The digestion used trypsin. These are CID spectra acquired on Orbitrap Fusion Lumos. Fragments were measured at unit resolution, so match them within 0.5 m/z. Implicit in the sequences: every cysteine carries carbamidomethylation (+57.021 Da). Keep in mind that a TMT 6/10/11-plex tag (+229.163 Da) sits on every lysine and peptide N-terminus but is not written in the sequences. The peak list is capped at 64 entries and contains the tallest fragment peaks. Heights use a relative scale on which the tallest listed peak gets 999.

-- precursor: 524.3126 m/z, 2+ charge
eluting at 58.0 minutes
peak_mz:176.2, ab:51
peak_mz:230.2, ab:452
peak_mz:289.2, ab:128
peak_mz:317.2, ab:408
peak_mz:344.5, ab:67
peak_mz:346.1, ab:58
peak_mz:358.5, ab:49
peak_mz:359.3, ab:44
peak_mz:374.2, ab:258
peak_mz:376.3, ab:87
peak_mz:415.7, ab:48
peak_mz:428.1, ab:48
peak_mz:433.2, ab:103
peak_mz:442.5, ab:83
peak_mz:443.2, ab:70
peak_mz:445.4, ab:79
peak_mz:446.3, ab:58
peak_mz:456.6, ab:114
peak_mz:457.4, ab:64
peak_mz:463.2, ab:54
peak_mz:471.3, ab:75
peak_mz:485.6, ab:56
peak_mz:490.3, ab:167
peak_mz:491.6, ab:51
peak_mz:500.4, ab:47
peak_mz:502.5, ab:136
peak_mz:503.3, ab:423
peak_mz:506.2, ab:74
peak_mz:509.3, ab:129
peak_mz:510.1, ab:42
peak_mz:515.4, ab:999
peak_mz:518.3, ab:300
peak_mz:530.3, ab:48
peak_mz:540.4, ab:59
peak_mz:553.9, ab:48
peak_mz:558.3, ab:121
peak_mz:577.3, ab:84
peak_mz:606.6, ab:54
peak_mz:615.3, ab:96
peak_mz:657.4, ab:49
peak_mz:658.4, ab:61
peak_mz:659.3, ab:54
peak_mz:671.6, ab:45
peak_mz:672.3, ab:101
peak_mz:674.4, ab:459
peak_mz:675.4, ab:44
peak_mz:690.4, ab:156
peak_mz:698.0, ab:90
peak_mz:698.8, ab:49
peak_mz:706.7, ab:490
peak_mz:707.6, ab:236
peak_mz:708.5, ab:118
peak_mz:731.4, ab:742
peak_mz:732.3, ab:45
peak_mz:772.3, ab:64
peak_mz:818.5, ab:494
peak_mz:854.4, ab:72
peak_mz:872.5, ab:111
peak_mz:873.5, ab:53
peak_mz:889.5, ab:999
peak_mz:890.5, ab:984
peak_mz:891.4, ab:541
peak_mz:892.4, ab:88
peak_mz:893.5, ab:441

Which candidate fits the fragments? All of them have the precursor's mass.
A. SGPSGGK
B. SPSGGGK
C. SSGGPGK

Result: A, SGPSGGK.

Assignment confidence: 0.99
Assigned peaks: 289.2 a1, 317.2 b1, 374.2 b2, 376.3 y1, 433.2 y2, 443.2 a3, 471.3 b3, 490.3 y3, 515.4 parent-H2O^2+, 530.3 a4, 558.3 b4, 577.3 y4, 615.3 b5, 657.4 y5-NH3, 672.3 b6, 674.4 y5, 675.4 y5 iso1, 731.4 y6, 732.3 y6 iso1